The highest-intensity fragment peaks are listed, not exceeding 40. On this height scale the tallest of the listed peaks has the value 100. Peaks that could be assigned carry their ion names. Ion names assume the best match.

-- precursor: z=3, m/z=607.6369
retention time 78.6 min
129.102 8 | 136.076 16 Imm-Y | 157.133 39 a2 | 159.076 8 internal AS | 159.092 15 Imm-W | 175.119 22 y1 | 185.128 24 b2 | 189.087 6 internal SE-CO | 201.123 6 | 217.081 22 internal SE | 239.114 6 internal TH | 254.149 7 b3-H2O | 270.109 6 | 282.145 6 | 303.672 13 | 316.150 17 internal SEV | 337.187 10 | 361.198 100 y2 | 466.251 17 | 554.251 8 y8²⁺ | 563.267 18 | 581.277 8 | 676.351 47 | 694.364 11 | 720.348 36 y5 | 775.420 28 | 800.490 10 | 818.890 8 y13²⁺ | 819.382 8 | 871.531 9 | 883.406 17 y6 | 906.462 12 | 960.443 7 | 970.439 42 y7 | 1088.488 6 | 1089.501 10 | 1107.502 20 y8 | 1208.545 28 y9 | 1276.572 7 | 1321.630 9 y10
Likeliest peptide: LASEVITHSYPFDWR (99%)
Mass error: -0.3 ppm
Explained intensity: 65%
Cleavages seen: 9 of 14
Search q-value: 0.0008
Protein match: Isoleucine--tRNA ligase (ileS, Q8DVD3)
Position in protein: 385-399
Specificity: one end was not made by the enzyme
Order not fixed by the main ion series: L1-A2, S3-V5, P11-D13

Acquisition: Species: Streptococcus mutans serotype C. Experimental condition: material: cytoplasmic membrane; medium: Terleckyj defined medium; genotype: wild type. Protease used: trypsin. Data acquired on Q Exactive HF.